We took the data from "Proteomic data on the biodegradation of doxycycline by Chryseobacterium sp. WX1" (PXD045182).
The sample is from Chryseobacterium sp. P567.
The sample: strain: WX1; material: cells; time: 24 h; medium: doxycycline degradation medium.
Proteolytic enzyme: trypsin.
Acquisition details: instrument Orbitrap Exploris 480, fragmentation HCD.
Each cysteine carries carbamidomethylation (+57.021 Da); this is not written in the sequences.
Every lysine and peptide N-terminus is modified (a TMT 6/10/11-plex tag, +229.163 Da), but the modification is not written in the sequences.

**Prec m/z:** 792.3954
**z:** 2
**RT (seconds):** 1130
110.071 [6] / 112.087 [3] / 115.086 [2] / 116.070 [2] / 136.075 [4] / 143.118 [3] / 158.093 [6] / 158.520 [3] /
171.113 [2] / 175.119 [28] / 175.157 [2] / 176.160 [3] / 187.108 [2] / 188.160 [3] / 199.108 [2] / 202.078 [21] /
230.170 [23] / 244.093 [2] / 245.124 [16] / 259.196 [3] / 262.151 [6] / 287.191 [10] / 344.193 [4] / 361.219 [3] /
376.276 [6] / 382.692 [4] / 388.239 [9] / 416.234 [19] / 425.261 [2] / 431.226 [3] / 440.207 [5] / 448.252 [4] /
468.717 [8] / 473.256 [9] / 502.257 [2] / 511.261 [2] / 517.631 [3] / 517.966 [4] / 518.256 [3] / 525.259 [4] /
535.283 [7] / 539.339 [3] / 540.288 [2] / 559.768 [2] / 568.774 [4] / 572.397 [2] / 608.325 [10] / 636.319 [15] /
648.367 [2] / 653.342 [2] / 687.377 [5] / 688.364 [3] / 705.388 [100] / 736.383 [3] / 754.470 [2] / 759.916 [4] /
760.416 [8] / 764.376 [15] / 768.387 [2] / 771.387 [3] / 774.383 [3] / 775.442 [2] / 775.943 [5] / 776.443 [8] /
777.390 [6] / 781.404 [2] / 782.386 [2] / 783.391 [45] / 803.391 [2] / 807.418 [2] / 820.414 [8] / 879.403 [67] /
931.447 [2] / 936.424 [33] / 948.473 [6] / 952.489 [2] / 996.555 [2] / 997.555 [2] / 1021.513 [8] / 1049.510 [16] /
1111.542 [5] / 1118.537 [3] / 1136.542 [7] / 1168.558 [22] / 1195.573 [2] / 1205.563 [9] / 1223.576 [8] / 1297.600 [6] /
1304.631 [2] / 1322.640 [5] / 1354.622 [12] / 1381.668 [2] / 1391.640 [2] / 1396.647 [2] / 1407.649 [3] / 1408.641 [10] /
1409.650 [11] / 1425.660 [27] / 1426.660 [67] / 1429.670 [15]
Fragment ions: {"175.119": "y1", "262.151": "y2", "361.219": "y3", "448.252": "y4", "948.473": "y9", "1111.542": "y10", "1168.558": "y11", "1297.600": "y12", "287.191": "b1", "416.234": "b2", "473.256": "b3", "636.319": "b4", "1136.542": "b9", "1223.576": "b10", "1322.640": "b11", "158.093": "y1-NH3", "245.124": "y2-NH3", "344.193": "y3-NH3", "431.226": "y4-NH3", "931.447": "y9-NH3", "1118.537": "b9-H2O", "1205.563": "b10-H2O", "1304.631": "b11-H2O", "259.196": "a1", "388.239": "a2", "608.325": "a4", "1195.573": "a10", "783.391": "precursor-H2O^2+", "112.087": "immonium R-NH3", "136.075": "immonium Y", "230.170": "cleaved tag"}
Top candidate: GEGYESGINSVSR
Conf.: 65%
Could also be: GEGYESGISNVSR (prob. 10%); none of these (prob. 25%)
The order of two neighbouring residues is in doubt.
Neutral mass: 1582.776 Da